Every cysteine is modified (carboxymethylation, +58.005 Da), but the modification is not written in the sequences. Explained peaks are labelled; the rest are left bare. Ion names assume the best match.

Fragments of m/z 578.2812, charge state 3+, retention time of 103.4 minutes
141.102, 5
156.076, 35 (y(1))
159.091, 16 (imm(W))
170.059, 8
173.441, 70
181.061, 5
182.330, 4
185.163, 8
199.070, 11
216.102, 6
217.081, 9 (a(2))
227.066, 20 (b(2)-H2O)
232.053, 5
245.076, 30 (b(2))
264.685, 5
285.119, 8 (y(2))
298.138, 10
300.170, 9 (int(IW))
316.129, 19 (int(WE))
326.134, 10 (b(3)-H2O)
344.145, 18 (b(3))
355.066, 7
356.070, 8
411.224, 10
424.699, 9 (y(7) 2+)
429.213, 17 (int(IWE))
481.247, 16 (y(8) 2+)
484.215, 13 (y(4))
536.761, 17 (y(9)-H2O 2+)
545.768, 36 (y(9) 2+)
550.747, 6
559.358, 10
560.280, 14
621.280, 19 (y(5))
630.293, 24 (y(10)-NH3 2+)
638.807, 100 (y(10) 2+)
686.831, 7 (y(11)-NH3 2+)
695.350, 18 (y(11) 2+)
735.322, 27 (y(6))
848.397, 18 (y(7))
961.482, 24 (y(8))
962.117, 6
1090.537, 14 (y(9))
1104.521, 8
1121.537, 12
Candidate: EDVIWELLNHAQEH
Conf.: 99%
Formula: C77H113N21O25 | Precursor error: +0.1 ppm | Explained intensity: 71% | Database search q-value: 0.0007 | Protein: Serotransferrin (TF, Q29443) | Position in protein: 283-296 | Protein's organism: Bos taurus | Measured neutral mass: 1731.822 Da | Specificity: one end was not made by the enzyme

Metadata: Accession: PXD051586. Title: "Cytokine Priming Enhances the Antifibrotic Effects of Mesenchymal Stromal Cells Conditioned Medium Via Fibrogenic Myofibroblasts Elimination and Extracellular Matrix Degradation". The sample analysed here came from Homo sapiens. Experimental condition: strain: adipose-derived mesenchymal stromal cells; material: conditioned medium; treatment: none (resting); extract: proteins retained on 3 kDa filter. Protein digestion was performed with trypsin. MS/MS acquired on Orbitrap Fusion.